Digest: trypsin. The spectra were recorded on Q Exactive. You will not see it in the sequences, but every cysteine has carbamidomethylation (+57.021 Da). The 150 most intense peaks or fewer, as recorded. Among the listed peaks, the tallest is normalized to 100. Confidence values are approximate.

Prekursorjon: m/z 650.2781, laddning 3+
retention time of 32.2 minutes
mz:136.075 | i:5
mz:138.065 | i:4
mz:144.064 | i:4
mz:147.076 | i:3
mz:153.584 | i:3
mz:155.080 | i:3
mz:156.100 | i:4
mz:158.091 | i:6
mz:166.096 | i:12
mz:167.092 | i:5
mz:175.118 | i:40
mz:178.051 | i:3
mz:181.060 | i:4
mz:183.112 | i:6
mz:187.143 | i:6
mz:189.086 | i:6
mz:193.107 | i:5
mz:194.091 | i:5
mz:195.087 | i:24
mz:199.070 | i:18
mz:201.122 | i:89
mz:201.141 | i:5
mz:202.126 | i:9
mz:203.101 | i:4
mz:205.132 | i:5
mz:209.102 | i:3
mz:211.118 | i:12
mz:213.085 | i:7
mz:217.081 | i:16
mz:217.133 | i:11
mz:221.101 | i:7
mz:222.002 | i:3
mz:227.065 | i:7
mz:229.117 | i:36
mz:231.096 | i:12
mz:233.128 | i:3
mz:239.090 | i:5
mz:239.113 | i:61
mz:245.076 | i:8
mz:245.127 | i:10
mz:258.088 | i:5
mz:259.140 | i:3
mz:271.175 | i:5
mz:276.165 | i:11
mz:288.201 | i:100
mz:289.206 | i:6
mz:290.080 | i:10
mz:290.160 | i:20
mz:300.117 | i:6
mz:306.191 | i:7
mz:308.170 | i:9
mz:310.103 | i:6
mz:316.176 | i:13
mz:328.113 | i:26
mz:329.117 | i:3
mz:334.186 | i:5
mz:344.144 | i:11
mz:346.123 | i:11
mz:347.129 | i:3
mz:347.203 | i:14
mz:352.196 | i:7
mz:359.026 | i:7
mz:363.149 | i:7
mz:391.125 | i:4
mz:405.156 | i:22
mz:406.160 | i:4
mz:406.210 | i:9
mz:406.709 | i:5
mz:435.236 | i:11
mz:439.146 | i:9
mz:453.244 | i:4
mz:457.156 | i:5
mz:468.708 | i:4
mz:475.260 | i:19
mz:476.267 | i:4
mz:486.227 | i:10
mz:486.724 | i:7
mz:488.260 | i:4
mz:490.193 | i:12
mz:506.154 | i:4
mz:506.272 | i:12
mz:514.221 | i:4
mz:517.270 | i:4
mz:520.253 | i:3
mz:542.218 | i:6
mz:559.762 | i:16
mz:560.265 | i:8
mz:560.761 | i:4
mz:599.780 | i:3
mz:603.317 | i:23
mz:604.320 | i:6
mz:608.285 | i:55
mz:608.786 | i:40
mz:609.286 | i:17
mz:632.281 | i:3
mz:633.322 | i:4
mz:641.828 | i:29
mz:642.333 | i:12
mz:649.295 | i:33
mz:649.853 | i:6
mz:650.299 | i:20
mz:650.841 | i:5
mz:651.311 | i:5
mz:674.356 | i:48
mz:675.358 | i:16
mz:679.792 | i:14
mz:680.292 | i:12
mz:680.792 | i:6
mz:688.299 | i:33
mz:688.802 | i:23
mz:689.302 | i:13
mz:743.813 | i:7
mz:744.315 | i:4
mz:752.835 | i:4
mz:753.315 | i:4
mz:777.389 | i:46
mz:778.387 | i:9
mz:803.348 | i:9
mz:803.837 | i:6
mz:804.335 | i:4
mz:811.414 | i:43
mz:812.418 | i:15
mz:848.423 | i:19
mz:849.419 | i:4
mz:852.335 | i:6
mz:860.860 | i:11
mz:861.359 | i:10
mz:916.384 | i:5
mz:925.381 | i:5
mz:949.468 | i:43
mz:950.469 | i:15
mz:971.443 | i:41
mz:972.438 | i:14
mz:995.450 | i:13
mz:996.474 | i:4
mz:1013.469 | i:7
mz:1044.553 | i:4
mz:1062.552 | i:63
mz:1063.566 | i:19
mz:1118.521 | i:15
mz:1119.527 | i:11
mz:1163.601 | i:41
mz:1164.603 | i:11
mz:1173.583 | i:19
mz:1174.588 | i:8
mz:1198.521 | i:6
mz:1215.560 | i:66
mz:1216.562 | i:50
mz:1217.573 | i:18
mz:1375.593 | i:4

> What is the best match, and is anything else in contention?
VEDTECPFCHAQQATR (prob. 0.99)

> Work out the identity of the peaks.
158.091: y1-NH3, 175.118: y1, 189.086: internal-DT-CO, 199.070: internal-DT-H2O, 201.122: a2, 202.126: a2+i, 203.101: internal-TE-CO, 209.102: internal-HA, 213.085: internal-TE-H2O, 217.081: internal-DT, 217.133: internal-PF-CO, 227.065: internal-ED-H2O, 229.117: b2, 231.096: internal-TE, 245.076: internal-ED, 245.127: internal-PF, 258.088: internal-CP, 259.140: y2-NH3, 276.165: y2, 290.080: internal-EC, 328.113: internal-EDT-H2O, 329.117: internal-EDT-H2O+i, 344.144: b3, 346.123: internal-EDT, 347.129: internal-EDT+i, 347.203: y3, 391.125: internal-TEC, 405.156: internal-CPF, 406.160: internal-CPF+i, 406.210: y7²⁺, 406.709: y7²⁺+i, 475.260: y4, 476.267: y4+i, 486.227: y8²⁺, 486.724: y8²⁺+i, 506.154: internal-DTEC, 542.218: internal-PFCH, 559.762: y9²⁺, 560.265: y9²⁺+i, 599.780: y10-NH3²⁺, 603.317: y5, 604.320: y5+i, 608.285: y10²⁺, 608.786: y10²⁺+i, 609.286: y10²⁺+2i, 674.356: y6, 675.358: y6+i, 679.792: y11-NH3²⁺, 680.292: y11-NH3²⁺+i, 680.792: y11-NH3²⁺+2i, 688.299: y11²⁺, 688.802: y11²⁺+i, 689.302: y11²⁺+2i, 743.813: y12-H2O²⁺, 744.315: y12-H2O²⁺+i, 803.348: y13²⁺, 811.414: y7, 812.418: y7+i, 860.860: y14²⁺, 861.359: y14²⁺+i, 916.384: y15-H2O²⁺, 925.381: y15²⁺, 971.443: y8, 972.438: y8+i, 1118.521: y9, 1119.527: y9+i, 1215.560: y10, 1216.562: y10+i, 1217.573: y10+2i, 1375.593: y11
Probable co-eluting peptide: HTLTAPYNDIR/2 at m/z 650.83, with 239.113: b2, 288.201: y2, 352.196: b3, 453.244: b4, 517.270: y4, 777.389: y6, 848.423: y7, 949.468: y8, 1013.469: b9, 1062.552: y9, 1163.601: y10